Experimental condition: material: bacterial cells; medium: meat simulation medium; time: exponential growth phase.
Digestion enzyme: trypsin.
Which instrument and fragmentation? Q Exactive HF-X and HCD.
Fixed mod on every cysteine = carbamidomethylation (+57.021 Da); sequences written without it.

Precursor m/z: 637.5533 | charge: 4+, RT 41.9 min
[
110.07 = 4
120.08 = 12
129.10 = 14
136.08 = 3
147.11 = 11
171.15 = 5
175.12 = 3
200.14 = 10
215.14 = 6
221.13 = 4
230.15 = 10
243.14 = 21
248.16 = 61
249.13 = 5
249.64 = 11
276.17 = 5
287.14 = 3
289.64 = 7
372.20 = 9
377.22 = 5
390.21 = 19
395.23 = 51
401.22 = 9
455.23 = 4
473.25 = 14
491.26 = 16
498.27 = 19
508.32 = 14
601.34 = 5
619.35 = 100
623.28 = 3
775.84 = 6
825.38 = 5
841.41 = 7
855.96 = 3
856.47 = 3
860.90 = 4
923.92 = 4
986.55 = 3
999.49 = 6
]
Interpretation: NEYHYEATYLHEVASGANPPER, 90%
Mods: none
Molecular formula: C112H159N31O38
Theoretical neutral mass: 2546.1462 Da
Precursor error: +14.8 ppm
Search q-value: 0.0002
Neutral mass: 2546.184 Da
Annotation:
* 110.07 = H immonium
* 136.08 = Y immonium
* 175.12 = y1
* 249.64 = y4^2+
* 287.14 = y2-NH3
* 401.22 = y3
* 498.27 = y4
* 775.84 = b12^2+
* 825.38 = b13^2+
* 860.90 = b14^2+
* 923.92 = b16-H2O^2+